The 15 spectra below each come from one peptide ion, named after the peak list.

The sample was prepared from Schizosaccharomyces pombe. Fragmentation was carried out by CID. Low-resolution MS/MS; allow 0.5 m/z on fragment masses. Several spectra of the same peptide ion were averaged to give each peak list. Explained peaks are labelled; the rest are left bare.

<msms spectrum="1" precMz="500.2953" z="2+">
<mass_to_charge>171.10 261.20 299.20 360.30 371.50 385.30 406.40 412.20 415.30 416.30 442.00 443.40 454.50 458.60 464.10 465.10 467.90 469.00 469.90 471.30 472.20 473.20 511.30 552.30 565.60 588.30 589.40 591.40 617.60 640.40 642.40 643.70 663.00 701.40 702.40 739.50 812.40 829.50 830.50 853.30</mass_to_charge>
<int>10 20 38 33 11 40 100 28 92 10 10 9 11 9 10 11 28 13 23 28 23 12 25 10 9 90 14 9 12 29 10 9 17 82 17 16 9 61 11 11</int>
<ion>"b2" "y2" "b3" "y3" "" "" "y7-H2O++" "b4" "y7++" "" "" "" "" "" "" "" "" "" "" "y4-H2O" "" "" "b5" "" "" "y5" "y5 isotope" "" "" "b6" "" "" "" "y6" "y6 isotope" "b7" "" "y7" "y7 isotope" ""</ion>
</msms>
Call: AVQIVEVNK
Confidence in the match: 0.99
Other contenders: -
PTMs: none | Intensity explained: 69%

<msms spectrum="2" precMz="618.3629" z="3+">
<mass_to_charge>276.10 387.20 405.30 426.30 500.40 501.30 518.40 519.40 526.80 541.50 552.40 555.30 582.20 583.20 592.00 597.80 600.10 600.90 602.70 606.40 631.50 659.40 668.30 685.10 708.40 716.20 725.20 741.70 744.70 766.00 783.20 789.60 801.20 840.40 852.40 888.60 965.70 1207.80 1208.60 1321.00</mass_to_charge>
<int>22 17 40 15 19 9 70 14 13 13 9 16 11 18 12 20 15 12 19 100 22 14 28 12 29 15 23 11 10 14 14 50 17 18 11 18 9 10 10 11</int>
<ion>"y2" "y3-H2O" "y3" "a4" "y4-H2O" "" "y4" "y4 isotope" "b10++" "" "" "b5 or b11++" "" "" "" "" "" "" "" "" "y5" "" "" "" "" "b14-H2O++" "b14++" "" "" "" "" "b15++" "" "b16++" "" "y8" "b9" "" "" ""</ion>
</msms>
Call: EKPVTPSLISGLLLETR
Confidence in the match: 0.99
Other contenders: -
PTMs: none | Intensity explained: 47%

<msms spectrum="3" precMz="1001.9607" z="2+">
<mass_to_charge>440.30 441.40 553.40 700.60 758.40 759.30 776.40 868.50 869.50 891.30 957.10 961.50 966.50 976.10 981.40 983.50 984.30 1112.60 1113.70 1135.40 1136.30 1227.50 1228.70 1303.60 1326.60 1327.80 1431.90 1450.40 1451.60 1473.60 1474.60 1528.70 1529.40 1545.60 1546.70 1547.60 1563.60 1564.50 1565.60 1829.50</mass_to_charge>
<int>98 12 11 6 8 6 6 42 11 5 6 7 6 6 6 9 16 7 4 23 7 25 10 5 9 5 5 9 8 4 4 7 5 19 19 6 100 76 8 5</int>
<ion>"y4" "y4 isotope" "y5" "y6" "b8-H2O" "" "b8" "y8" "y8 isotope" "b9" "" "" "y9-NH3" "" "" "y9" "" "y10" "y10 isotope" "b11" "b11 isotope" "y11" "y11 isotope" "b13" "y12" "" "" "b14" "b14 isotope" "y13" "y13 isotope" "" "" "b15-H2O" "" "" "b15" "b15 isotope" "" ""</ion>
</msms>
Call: GDGANDFVDEDPAFIPPAR
Confidence in the match: 0.99
Other contenders: -
PTMs: none | Intensity explained: 83%

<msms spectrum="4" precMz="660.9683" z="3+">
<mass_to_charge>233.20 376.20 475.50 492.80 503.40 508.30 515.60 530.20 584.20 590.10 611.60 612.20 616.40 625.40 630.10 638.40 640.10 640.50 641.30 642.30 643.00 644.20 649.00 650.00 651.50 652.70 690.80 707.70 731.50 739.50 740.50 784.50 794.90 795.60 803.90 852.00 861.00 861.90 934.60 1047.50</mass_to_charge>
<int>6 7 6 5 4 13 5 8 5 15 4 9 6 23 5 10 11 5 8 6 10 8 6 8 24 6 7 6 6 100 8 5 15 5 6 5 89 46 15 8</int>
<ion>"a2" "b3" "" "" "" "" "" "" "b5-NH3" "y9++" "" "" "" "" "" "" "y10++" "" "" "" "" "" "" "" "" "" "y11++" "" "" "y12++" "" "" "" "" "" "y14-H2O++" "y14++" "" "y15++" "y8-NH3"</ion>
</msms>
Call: IFDQPTTNDC[+57.0215]DVM[+15.9949]RPR
Confidence in the match: 0.99
Other contenders: -
PTMs: carbamidomethylation on C10 and oxidation on M13 | Intensity explained: 49%

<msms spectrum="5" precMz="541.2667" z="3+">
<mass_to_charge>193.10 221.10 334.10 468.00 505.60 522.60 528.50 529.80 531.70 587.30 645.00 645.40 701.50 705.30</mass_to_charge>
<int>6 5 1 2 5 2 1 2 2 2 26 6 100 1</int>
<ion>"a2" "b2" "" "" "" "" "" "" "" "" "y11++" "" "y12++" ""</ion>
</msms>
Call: GYIDDALIDTNHFK
Confidence in the match: 0.90
Other contenders: -
PTMs: none | Intensity explained: 85%

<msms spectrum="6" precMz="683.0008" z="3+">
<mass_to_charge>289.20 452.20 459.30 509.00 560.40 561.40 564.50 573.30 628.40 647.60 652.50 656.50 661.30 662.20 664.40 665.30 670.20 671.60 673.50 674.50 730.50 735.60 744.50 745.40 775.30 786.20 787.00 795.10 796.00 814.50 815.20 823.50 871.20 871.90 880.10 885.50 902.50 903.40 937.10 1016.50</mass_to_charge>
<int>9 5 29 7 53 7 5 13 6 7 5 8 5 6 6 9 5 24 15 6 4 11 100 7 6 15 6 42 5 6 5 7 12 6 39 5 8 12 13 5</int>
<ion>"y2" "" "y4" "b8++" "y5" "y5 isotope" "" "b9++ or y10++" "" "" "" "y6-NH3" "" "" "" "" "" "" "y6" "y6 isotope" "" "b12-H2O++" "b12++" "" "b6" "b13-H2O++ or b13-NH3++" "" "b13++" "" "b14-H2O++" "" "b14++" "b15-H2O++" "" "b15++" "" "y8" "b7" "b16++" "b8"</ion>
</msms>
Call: HLDDFFQLEDNITGLNR
Confidence in the match: 0.99
Other contenders: -
PTMs: none | Intensity explained: 78%

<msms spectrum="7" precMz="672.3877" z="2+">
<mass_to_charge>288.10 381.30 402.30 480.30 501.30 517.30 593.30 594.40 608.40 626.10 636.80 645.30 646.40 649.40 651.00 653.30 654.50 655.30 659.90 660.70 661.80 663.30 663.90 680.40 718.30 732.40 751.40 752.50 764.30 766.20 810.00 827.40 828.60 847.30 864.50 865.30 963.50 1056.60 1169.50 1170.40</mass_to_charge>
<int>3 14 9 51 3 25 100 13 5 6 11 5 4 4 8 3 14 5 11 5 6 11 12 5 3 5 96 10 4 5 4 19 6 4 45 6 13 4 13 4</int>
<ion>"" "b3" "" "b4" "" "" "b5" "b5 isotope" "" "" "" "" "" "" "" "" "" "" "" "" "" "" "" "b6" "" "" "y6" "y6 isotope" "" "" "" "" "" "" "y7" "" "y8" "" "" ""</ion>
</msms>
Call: HKDVLSLFEKK
Confidence in the match: 0.90
Other contenders: -
PTMs: none | Intensity explained: 61%

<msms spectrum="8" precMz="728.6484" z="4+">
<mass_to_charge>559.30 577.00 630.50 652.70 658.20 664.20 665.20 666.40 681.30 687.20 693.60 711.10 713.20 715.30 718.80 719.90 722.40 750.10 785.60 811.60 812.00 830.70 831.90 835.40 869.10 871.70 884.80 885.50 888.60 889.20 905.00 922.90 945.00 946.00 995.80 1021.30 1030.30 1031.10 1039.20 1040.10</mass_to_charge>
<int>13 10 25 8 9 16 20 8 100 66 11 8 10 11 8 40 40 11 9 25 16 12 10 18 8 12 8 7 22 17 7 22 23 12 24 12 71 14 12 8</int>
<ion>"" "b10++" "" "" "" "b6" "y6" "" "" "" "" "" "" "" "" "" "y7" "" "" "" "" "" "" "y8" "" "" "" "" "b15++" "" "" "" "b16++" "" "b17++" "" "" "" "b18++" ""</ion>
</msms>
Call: HIEVNALDFLPYHLLLTSIGNAGYLK
Confidence in the match: 0.99
Other contenders: -
PTMs: none | Intensity explained: 24%

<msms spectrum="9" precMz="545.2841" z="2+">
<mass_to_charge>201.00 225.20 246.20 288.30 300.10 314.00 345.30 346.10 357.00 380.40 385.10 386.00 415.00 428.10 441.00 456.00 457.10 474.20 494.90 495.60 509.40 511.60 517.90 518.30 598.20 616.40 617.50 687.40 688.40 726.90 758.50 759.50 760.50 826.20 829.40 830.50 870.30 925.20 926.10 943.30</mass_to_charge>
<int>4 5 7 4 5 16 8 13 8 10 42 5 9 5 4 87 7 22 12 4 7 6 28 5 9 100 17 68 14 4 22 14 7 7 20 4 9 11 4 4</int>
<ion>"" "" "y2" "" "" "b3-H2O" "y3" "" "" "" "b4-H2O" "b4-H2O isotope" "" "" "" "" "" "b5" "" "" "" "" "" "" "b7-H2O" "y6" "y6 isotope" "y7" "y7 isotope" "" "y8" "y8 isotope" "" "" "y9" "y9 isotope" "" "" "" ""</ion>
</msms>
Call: EMAAAAAEVVK
Confidence in the match: 0.99
Other contenders: -
PTMs: none | Intensity explained: 58%

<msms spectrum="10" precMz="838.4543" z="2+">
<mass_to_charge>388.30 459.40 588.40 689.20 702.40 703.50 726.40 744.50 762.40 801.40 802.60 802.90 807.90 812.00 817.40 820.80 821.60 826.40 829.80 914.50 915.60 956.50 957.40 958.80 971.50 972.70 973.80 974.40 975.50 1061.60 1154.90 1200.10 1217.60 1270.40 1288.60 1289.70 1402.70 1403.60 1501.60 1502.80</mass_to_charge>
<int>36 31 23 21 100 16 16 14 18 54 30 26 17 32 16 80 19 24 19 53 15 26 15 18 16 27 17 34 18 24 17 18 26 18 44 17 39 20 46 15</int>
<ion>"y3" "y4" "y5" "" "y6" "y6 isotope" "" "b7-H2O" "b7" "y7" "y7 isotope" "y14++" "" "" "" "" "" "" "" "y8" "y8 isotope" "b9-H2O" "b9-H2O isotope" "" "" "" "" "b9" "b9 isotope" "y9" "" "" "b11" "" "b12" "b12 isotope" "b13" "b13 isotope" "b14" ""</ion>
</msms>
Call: ALELSTFLVNEANVR
Confidence in the match: 0.99
Other contenders: -
PTMs: none | Intensity explained: 65%

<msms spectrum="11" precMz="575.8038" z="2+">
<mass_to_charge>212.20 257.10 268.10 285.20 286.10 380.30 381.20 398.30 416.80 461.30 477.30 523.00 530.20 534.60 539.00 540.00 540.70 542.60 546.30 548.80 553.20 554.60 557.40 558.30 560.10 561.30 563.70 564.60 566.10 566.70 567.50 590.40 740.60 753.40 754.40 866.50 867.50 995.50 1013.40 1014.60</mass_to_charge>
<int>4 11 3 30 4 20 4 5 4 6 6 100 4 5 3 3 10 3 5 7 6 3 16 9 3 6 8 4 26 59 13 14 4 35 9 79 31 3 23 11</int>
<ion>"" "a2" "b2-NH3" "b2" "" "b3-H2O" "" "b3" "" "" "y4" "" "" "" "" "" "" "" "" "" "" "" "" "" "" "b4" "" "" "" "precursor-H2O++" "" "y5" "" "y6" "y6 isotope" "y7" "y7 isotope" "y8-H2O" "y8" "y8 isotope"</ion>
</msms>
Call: HFLYINSTR
Confidence in the match: 0.99
Other contenders: -
PTMs: none | Intensity explained: 57%

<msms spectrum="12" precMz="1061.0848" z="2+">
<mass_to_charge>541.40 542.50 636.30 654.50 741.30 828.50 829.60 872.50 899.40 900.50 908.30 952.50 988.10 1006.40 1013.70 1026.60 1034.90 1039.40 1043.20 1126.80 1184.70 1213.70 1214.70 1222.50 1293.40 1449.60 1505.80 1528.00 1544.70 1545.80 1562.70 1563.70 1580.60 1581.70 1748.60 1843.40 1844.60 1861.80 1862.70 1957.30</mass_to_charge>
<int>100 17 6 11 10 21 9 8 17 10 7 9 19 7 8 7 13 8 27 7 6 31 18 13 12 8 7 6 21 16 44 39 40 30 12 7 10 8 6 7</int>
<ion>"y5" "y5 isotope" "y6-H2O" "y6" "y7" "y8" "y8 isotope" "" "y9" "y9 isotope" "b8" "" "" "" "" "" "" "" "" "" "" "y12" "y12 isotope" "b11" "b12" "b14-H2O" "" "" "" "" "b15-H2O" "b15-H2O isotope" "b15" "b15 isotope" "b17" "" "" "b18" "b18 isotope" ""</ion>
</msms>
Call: IFIC[+57.0215]TSSVSNLASSIPALIK
Confidence in the match: 0.90
Other contenders: -
PTMs: carbamidomethylation on C4 | Intensity explained: 71%

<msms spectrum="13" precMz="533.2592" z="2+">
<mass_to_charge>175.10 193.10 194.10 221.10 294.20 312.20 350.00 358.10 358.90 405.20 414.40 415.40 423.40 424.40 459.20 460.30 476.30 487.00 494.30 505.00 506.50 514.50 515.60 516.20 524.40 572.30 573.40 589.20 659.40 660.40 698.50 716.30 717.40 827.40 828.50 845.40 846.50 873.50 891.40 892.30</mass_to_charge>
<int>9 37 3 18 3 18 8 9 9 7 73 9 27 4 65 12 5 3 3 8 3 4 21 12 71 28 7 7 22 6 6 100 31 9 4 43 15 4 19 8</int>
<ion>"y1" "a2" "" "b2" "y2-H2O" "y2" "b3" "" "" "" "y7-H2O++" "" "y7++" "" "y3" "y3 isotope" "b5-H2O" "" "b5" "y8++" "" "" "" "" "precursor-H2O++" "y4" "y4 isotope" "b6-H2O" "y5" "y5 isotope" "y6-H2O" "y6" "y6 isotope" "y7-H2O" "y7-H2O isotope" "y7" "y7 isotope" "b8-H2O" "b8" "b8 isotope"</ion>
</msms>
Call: GYEGSIFHR
Confidence in the match: 0.99
Other contenders: -
PTMs: none | Intensity explained: 89%

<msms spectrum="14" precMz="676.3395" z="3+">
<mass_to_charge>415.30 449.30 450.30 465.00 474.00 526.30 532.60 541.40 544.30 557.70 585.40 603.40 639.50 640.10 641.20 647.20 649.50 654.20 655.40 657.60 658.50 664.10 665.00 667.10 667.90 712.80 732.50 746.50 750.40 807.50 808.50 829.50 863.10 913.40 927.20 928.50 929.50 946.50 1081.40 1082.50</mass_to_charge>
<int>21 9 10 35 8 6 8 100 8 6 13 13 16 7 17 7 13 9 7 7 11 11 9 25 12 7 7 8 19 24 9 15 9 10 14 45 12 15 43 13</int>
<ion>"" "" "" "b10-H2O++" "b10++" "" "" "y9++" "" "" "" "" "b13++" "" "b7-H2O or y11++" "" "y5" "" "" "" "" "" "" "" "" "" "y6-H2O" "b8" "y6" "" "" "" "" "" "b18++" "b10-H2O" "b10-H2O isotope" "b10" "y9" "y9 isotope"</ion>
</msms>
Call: ALQDSSGSLSESDTFKKAR
Confidence in the match: 0.90
Other contenders: -
PTMs: none | Intensity explained: 57%

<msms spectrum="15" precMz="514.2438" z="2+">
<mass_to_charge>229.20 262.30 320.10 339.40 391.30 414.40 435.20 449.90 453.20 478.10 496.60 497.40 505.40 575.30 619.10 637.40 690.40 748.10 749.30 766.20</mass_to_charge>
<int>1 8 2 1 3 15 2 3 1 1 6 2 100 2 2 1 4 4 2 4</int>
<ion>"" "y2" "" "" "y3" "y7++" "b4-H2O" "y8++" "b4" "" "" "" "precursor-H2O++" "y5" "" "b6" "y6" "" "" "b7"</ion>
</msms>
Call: EAHDAIESR
Confidence in the match: 0.99
Other contenders: -
PTMs: none | Intensity explained: 87%